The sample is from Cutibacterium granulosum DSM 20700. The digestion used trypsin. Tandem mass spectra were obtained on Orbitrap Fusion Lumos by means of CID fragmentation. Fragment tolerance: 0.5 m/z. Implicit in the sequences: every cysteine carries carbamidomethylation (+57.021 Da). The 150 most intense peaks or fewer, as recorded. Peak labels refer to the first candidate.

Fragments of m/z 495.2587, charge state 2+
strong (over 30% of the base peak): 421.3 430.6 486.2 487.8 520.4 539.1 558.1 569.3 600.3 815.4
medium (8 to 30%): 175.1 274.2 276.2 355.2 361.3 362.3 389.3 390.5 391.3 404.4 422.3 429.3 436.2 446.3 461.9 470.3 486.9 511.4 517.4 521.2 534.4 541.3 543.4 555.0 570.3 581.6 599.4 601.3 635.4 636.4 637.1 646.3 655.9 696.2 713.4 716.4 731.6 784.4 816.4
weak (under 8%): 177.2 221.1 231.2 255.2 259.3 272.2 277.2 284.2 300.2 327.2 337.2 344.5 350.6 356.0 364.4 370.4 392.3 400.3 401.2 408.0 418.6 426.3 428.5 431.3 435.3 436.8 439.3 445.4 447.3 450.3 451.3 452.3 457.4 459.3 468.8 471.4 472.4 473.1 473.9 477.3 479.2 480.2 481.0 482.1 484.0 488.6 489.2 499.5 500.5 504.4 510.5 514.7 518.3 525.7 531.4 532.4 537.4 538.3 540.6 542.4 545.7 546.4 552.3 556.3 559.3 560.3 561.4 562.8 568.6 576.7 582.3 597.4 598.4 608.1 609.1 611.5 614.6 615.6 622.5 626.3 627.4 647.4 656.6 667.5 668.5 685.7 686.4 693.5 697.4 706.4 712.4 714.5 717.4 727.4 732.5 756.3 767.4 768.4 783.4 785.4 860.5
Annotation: 175.1 is y_1 +R | 274.2 is y_2 +V | 421.3 is y_3 +F | 520.4 is y_4 +V | 635.4 is y_5 +D | 706.4 is y_6 +A | 284.2 is b_3 +(pyro)-QAT | 355.2 is b_4 +A | 470.3 is b_5 +D | 569.3 is b_6 +V | 716.4 is b_7 +F | 815.4 is b_8 +V | 860.5 is y_8-18 | 337.2 is b_4-18 | 552.3 is b_6-17 | 541.3 is a_6 | 486.2 is p-18^2 | 356.0 is b_4 isotope | 422.3 is y_3 isotope | 471.4 is b_5 isotope | 521.2 is y_4 isotope | 570.3 is b_6 isotope | 636.4 is y_5 isotope | 717.4 is b_7 isotope | 816.4 is b_8 isotope
Sequences that fit:
- (pyro)-QATADVFVR | near certain
Error: +5.1 ppm
Matched intensity: 38%
Bonds covered: 6 of 8
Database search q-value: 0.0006
Source protein: Probable endolytic peptidoglycan transglycosylase RlpA (rlpA, U1FE69)
Residues: 41-49
Residues the ladder does not order: Q1-T3